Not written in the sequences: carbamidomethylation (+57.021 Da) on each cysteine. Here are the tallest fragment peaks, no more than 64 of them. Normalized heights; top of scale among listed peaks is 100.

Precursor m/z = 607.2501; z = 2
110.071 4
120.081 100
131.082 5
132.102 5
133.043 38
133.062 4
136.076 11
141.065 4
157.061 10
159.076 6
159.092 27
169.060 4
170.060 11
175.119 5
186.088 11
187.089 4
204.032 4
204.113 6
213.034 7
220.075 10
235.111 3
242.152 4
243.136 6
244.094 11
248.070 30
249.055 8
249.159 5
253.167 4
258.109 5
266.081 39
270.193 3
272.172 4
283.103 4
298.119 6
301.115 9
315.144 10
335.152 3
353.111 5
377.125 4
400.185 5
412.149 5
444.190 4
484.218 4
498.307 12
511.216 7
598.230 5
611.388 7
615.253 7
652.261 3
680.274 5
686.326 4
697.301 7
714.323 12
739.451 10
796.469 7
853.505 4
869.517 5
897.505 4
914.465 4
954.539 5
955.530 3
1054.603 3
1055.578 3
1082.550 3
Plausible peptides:
1. WQEGNVFSCS [99%]
Chemical formula: C52H72N14O18S; Calculated monoisotopic mass: 1212.4870 Da; Precursor mass error: -1.1 ppm; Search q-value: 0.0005; Species: Homo sapiens; Measured neutral mass: 1212.486 Da; Residues the ladder does not order: W1-Q2, G4-N5, C9-S10
Fragment ions: 120.081: Imm-F, 133.043: Imm-C(cam), 159.092: Imm-W, 248.070: y2-H2O, 258.109: QE internal, 266.081: y2, 283.103: EGN-H2O internal, 298.119: b2-NH3, 301.115: EGN internal, 315.144: b2, 353.111: y3, 400.185: EGNV internal, 444.190: b3, 598.230: b5-NH3, 615.253: b5, 686.326: a6, 697.301: b6-NH3, 714.323: b6

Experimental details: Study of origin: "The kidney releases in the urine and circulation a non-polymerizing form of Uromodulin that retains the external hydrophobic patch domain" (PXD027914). The origin of the sample is Homo sapiens. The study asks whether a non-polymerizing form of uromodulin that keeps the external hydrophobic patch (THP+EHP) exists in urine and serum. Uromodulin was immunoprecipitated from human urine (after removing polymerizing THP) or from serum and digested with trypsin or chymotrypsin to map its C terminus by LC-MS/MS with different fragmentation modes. Proteins were subjected to digestion with trypsin. Fragment ions were generated by HCD.